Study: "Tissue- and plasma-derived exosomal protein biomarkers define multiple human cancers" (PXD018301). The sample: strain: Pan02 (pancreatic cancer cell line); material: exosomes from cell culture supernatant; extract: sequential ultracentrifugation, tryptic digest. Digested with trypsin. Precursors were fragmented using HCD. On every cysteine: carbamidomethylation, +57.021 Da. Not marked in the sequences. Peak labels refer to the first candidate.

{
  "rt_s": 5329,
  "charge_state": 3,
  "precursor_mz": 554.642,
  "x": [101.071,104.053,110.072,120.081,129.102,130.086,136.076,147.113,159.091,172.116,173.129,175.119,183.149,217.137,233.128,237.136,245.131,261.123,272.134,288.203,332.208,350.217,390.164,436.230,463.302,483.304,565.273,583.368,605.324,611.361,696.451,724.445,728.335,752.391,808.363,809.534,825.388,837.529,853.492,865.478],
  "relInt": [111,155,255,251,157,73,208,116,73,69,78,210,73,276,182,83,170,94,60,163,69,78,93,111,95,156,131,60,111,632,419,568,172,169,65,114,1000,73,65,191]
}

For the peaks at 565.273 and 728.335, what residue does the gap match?
The gap is 163.062, which matches tyrosine (Y), residue mass 163.063.

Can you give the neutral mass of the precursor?
1660.904 Da = 3 × (m/z − 1.00728).

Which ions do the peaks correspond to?
175.119 -> y(1)+ | 436.230 -> y(3)+ | 565.273 -> y(4)+ | 728.335 -> y(5)+ | 825.388 -> y(6)+ | 483.304 -> b(4)+ | 611.361 -> b(5)+ | 724.445 -> b(6)+ | 837.529 -> b(7)+ | 272.134 -> y(2)-NH3+ | 808.363 -> y(6)-NH3+ | 583.368 -> a(5)+ | 696.451 -> a(6)+ | 809.534 -> a(7)+ | 233.128 -> internal PY-CO | 261.123 -> internal PY | 390.164 -> internal PYE | 101.071 -> imm Q | 120.081 -> imm F | 136.076 -> imm Y

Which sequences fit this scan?
NRVLQIIPYEFNR
Estimated probability: 0.99

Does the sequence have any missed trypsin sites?
No cut occurred after R2, so the count is 1.

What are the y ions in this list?
y1, y3, y4, y5 and y6.